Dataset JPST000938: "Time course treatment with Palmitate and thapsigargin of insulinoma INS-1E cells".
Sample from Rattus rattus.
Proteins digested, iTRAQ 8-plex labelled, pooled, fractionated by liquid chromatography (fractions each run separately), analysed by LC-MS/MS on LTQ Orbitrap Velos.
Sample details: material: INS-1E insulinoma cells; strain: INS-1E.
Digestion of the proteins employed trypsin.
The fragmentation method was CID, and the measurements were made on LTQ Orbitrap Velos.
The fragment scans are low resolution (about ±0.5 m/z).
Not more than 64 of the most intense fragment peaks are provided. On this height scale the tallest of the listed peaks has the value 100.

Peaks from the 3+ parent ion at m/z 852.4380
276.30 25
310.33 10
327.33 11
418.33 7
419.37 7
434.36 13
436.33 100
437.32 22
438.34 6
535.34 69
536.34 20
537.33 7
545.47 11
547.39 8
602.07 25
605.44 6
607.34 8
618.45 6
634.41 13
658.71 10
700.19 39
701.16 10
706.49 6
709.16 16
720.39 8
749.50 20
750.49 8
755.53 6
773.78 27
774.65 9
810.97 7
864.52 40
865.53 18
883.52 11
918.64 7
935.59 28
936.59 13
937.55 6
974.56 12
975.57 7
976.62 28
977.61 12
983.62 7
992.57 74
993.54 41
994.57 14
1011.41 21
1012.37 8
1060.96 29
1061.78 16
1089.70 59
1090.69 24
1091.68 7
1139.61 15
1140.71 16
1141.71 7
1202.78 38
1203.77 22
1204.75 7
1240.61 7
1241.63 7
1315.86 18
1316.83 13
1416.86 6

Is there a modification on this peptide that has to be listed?
Yes, this peptide carries an iTRAQ 8-plex tag on the N-terminus and carbamidomethylation on C18.

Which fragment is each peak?
276.30,y2
418.33,y3-H2O
434.36,b1
436.33,y3
437.32,y3 isotope
535.34,y4
536.34,y4 isotope
545.47,b7(2+)
547.39,b2
602.07,b8(2+)
618.45,b3
634.41,y5
658.71,b9(2+)
700.19,b10-H2O(2+)
709.16,b10(2+)
749.50,y6
750.49,y6 isotope
773.78,b11-H2O(2+)
810.97,b12(2+)
864.52,y7
865.53,y7 isotope
918.64,y8-NH3
935.59,y8
936.59,y8 isotope
974.56,y9-H2O
976.62,b6
977.61,b6 isotope
992.57,y9
993.54,y9 isotope
1011.41,b16(2+)
1060.96,b17(2+)
1089.70,b7
1090.69,b7 isotope
1139.61,y10
1140.71,b18(2+)
1202.78,b8
1203.77,b8 isotope
1240.61,y11
1315.86,b9
1316.83,b9 isotope
1416.86,b10

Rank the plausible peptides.
#1 [iTRAQ8plex]-ELANDELILTFGADDVVC[Carbamidomethyl]TR - 99%

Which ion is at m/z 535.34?
m/z 535.34, ion y4, the last 4 residues (VCTR), charge 1+.

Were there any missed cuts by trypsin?
None present.